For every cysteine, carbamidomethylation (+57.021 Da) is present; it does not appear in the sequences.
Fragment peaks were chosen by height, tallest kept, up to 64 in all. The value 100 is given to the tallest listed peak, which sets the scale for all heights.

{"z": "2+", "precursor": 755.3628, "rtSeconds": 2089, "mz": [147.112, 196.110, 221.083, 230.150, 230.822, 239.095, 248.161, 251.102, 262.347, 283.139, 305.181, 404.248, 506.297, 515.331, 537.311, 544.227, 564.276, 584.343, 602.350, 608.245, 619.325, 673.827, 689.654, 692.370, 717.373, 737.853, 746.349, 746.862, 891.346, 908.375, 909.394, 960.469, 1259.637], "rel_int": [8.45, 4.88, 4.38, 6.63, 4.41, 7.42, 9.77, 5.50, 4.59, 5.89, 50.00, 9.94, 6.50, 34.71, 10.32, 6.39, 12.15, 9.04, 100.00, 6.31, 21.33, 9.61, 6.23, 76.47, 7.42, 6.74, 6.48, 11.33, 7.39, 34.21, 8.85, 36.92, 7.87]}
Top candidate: YSNGKNEDPTVGTK (almost certain)
Modifications: none
Chemical formula: C63H100N18O25
Theoretical neutral mass: 1508.7107 Da
Bonds covered: 9 of 13
From protein: Major outer membrane protein (Bd0427, Q6MQN4)
Protein's organism: Bdellovibrio bacteriovorus
Stretches of unproven order: N3-K5, N6-E7, P9-T10
Fragment ions: y6 602.350, y3 305.181, y9 960.469, b8 908.375, p-NH3++ 746.862, y4 404.248, y2 248.161, y13++ 673.827, y6-H2O 584.343, y1 147.112, y12 1259.637, y7 717.373, b8-NH3 891.346, y2-H2O 230.150, p-H2O++ 746.349, b2 251.102

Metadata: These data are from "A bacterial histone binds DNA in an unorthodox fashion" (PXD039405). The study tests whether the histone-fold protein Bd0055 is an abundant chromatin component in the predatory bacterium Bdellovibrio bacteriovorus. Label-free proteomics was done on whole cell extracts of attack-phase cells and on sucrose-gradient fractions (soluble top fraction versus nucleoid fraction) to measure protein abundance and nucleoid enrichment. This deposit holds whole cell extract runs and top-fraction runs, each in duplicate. Sample conditions: organism: Bdellovibrio bacteriovorus; material: cells; extract: whole cell extract; method: Q Exactive, HCD, 120 min gradient. Proteins were digested with trypsin. Fragmented by HCD.